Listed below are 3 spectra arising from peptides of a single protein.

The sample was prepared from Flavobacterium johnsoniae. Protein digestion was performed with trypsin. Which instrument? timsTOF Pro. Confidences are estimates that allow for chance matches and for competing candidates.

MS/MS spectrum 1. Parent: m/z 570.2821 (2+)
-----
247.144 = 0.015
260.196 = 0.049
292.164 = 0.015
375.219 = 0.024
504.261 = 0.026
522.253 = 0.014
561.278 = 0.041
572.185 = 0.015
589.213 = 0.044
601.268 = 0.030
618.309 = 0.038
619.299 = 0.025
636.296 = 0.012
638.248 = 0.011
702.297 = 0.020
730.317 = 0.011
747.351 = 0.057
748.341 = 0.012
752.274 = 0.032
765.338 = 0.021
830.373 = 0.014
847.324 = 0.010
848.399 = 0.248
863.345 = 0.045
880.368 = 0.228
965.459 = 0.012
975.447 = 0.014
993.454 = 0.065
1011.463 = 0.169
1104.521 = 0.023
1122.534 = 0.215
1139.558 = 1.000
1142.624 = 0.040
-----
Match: KYTENEDIK - 99%
Peaks accounted for: y2 260.196, b2 292.164, y3 375.219, y4 504.261, b4 522.253, precursor-H2O^2 561.278, y5 618.309, b5 636.296, y6-NH3 730.317, y6 747.351, b6 765.338, y7-H2O 830.373, y7 848.399, b7-NH3 863.345, b7 880.368, a8 965.459, b8-H2O 975.447, b8 993.454, y8 1011.463, precursor 1139.558

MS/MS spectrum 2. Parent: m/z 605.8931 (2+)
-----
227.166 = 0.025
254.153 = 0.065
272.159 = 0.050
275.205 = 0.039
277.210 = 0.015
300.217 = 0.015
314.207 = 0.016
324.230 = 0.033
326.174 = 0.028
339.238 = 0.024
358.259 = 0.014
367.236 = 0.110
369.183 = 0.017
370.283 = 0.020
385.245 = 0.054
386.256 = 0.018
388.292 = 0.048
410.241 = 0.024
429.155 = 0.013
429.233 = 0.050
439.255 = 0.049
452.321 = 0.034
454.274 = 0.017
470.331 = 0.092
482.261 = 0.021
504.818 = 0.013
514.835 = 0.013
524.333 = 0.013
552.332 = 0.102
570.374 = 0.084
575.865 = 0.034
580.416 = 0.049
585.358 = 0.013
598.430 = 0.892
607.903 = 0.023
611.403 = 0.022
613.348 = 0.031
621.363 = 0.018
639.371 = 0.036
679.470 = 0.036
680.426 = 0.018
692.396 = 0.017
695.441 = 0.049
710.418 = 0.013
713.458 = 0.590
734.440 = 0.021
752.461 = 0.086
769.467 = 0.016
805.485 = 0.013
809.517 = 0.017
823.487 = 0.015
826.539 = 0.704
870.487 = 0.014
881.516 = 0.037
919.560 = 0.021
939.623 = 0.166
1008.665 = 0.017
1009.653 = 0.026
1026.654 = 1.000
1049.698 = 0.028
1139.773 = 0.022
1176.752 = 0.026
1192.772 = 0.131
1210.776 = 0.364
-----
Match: ALSLIDPLLKK - 99%
Peaks accounted for: b3-H2O 254.153, b3 272.159, y2 275.205, LSL internal 314.207, PLL internal 324.230, b4-H2O 367.236, y3-H2O 370.283, b4 385.245, y3 388.292, SLID internal 429.233, LIDP internal 439.255, PLLK internal 452.321, y9-H2O^2 504.818, b10-NH3^2 524.333, y10^2 570.374, a6 585.358, y5 598.430, b6 613.348, b7-H2O 692.396, y6-H2O 695.441, b7 710.418, y6 713.458, b8-H2O 805.485, y7-NH3 809.517, b8 823.487, y7 826.539, y8 939.623, y9 1026.654, precursor 1210.776

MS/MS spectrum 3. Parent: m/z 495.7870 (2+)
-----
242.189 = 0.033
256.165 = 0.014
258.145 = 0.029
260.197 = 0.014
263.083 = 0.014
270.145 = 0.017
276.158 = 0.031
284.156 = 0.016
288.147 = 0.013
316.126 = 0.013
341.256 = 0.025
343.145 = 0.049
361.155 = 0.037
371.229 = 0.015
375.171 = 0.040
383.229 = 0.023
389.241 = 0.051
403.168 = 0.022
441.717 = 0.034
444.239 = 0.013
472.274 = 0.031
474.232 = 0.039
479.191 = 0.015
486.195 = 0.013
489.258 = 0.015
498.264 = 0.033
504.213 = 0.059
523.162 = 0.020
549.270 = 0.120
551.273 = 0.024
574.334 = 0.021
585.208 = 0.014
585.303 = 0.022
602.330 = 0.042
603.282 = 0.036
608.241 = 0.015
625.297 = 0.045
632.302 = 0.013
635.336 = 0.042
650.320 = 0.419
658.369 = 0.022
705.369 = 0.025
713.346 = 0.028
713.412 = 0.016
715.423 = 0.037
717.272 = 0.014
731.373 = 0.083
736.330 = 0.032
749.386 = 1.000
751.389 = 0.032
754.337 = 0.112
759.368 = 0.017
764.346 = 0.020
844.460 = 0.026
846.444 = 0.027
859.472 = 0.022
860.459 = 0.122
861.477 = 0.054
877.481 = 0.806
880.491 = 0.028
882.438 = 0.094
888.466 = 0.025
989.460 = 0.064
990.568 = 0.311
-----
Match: IKVTC(cam)LEK - 99%
Peaks accounted for: b2 242.189, y2-H2O 258.145, y2 276.158, b3 341.256, VTC(cam)-H2O internal 343.145, VTC(cam) internal 361.155, y3-H2O 371.229, TC(cam)L internal 375.171, y3 389.241, C(cam)LE internal 403.168, TC(cam)LE internal 504.213, y4 549.270, b5-NH3 585.303, b5 602.330, y5-H2O 632.302, y5 650.320, b6 715.423, y6-H2O 731.373, y6 749.386, b7 844.460, y7-H2O 859.472, y7-NH3 860.459, y7 877.481, precursor 990.568

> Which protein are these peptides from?
YaiO beta-barrel domain-containing protein (Fjoh_3923, A5FCY8).

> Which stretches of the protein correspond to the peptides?
ALSLIDPLLKK (43-53), KYTENEDIK (53-61), IKVTCLEK (131-138).

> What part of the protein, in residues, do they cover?
Coverage: 27 of 404 residues, 7%.